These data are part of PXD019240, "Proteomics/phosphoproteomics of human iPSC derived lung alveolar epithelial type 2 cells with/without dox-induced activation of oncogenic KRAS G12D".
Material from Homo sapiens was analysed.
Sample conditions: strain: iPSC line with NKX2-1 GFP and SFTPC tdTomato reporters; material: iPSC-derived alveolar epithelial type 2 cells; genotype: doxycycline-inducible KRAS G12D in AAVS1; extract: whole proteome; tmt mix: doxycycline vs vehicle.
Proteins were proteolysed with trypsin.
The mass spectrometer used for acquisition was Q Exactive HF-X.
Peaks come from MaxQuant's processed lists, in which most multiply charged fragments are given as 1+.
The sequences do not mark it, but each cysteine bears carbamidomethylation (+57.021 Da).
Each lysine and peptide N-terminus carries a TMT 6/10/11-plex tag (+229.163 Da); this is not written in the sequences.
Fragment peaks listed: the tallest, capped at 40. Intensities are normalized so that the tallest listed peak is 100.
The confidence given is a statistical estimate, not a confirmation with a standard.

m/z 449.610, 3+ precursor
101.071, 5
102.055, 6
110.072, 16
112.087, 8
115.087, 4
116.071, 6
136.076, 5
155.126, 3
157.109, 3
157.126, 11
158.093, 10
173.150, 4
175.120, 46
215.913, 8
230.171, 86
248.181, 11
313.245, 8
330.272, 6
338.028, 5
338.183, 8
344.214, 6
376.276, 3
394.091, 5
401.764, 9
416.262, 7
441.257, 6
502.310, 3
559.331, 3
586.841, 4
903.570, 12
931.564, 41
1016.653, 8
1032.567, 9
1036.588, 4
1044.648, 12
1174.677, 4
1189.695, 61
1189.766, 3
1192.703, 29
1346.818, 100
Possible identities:
1. NTKEIQR: very strong, 98%
Modifications: only the fixed ones
Formula: C52[13C]8H105N15[15N]2O17
Cleavages seen: 5 of 6
From protein: Structural maintenance of chromosomes protein 2 (SMC2, O95347)
Position in protein: 761-767
Protein's organism: Homo sapiens
Neutral mass: 1345.808 Da
Order not fixed by the main ion series: T2-K3
Identified fragments: imm. Q 101.071 | imm. E 102.055 | imm. R-NH3 112.087 | y1-H2O 157.109 | y1-NH3 158.093 | y1 175.120 | whole tag 230.171 | b1 344.214 | b3 2+ 401.764 | y3 416.262 | y6 2+ 502.310 | a4 903.570 | b4 931.564 | a5 1016.653 | b5 1044.648 | p 1346.818